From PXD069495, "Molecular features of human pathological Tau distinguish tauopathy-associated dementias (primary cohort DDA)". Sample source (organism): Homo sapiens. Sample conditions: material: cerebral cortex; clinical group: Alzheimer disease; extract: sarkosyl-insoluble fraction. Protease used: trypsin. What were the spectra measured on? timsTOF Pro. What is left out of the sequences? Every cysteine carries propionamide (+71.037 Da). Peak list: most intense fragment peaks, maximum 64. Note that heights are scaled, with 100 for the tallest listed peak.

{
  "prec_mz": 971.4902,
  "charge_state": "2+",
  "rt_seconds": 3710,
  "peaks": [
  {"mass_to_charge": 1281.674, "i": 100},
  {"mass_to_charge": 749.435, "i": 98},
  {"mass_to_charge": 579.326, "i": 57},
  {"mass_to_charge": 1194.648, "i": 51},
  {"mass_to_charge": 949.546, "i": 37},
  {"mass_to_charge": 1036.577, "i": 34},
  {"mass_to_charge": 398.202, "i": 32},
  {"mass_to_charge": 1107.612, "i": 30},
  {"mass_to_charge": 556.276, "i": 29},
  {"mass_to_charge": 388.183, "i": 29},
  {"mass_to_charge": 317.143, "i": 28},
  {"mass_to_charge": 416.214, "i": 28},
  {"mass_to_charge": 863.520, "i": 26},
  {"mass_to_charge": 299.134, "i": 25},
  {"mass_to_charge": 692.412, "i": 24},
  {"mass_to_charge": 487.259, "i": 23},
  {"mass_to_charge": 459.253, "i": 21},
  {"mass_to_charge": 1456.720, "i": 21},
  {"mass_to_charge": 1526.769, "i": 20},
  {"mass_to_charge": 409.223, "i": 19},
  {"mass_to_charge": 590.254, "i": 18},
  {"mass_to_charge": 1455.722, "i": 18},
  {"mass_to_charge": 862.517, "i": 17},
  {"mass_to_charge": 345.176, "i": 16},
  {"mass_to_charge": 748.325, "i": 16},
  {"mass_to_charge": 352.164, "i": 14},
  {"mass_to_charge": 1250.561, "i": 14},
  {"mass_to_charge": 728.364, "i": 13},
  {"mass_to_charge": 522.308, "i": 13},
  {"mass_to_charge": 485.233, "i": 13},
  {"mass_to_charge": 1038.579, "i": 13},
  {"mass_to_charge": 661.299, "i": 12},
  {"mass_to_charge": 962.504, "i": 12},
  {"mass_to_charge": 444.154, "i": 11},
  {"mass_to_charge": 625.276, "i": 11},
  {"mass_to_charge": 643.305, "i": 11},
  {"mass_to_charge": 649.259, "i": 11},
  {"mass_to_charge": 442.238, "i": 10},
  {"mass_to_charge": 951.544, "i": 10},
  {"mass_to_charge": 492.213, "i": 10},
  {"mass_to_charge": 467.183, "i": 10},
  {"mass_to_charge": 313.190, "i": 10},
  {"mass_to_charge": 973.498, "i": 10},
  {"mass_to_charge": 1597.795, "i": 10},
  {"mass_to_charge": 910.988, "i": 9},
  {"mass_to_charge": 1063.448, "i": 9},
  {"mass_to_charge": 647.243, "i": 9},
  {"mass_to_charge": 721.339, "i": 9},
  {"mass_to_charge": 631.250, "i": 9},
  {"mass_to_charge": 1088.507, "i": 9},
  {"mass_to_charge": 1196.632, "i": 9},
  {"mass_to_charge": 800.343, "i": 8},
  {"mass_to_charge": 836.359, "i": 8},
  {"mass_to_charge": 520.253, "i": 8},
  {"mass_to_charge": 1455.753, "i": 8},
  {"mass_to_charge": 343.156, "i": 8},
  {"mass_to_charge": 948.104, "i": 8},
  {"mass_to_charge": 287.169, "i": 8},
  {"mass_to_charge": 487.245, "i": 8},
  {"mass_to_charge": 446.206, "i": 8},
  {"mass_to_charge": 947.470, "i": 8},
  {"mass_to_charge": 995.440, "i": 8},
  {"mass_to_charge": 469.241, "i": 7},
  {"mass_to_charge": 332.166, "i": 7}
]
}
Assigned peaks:
y_3 +AYR	409.223
y_4 +L	522.308
y_5 +G	579.326
y_6 +L	692.412
y_7 +G	749.435
y_8 +L	862.517
y_9 +S	949.546
y_10 +S	1036.577
y_11 +A	1107.612
y_12 +S	1194.648
y_13 +S	1281.674
y_14 +C	1455.722
y_14++	728.364
y_15 +A	1526.769
y_16 +A	1597.795
b_4	345.176
b_5 +A	416.214
b_6 +A	487.245
b_7 +C	661.299
b_8 +S	748.325
b_14	1250.561
b_5-H2O	398.202
b_6-H2O	469.241
a_6	459.253
internal ASSA	317.143
y_14 M+1	1456.720
Shortlist:
  VASSAACSSASSLGLGLAYR [very strong]
PTMs: only the fixed ones
Calculated monoisotopic mass: 1940.9626 Da
Precursor error: +1.7 ppm
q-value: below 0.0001
Peptide ends: one end was not made by the enzyme